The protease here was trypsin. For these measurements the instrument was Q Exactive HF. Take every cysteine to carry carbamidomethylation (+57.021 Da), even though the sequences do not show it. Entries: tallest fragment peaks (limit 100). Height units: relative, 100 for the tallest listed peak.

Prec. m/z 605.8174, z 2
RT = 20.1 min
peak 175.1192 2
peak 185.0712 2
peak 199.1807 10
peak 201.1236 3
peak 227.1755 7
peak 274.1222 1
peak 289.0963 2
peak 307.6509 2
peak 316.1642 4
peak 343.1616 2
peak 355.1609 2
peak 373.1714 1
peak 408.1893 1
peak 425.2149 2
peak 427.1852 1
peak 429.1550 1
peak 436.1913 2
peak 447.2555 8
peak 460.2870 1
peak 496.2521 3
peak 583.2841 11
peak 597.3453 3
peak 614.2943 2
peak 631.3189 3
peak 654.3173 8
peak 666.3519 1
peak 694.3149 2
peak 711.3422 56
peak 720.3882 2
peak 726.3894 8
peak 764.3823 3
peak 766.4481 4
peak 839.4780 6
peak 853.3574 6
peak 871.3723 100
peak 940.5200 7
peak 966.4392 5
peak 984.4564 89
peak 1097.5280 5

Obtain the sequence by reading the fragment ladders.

For precursor m/z 605.8174 and charge 2+: neutral mass 1209.620 Da.

We read the y series from the C-terminus, starting from water plus a proton (19.018):
y1 175.1192: +156.1014 = R
y3 425.2149: +250.0957 = a mass that would fit S + Y
y4 496.2521: +71.0372 = A
y5 583.2841: +87.0320 = S
y6 654.3173: +71.0332 = A
y7 711.3422: +57.0249 = G
y8 871.3723: +160.0301 = C(+57.02)
y9 984.4564: +113.0841 = L/I
How far from the last y ion to MH+? 226.17 = perhaps L/I + L/I

What the steps support is [gap 226.17]LCGASA[gap 250.0957]R; they leave the rest open. L stands for leucine or isoleucine, which have the same mass.

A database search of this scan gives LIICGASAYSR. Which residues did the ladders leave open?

226.17 Da is LI, whose residues add up to 226.168.
250.0957 Da is YS, whose residues add up to 250.095.
Total: 1209.618 Da calculated, 1209.620 Da from the precursor.

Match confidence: confident
Peaks accounted for:
  175.12 y1
  425.21 y3
  496.25 y4
  583.28 y5
  654.32 y6
  711.34 y7
  871.37 y8
  436.19 y8^2
  984.46 y9
  227.18 b2
  408.19 y3-17
  694.31 y7-17
  853.36 y8-18
  427.19 y8-18^2
  966.44 y9-18
  199.18 a2
  274.12 int. IC
  289.10 int. CGA